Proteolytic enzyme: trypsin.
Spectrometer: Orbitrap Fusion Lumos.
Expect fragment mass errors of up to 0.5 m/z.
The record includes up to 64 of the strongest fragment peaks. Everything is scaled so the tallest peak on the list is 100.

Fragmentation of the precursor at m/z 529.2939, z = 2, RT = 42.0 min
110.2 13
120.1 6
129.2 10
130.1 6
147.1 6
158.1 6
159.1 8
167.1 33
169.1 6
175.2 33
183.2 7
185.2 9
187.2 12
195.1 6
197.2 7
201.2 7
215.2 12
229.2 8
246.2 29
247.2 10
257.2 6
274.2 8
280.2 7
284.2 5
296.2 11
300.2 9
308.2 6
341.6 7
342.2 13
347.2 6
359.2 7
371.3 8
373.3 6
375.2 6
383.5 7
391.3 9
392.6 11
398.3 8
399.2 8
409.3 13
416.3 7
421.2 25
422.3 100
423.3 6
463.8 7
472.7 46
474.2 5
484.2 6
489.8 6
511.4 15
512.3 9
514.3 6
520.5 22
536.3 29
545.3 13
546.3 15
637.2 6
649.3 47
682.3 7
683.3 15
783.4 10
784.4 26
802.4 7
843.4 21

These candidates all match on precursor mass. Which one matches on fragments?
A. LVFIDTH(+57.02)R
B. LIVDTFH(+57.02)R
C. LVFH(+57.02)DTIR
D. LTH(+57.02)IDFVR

Answer: D, LTH(+57.02)IDFVR.

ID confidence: 0.90
Fragment annotation:
m/z 422.3: y6 2+
m/z 649.3: y5
m/z 472.7: y7 2+
m/z 175.2: y1
m/z 536.3: y4
m/z 784.4: b6
m/z 421.2: y3
m/z 520.5: prec-H2O 2+
m/z 843.4: y6
m/z 409.3: b3
m/z 215.2: b2
m/z 187.2: a2
m/z 391.3: b3-H2O
m/z 274.2: y2
m/z 197.2: b2-H2O
m/z 158.1: y1-NH3
m/z 637.2: b5
m/z 120.1: immonium F
m/z 257.2: y2-NH3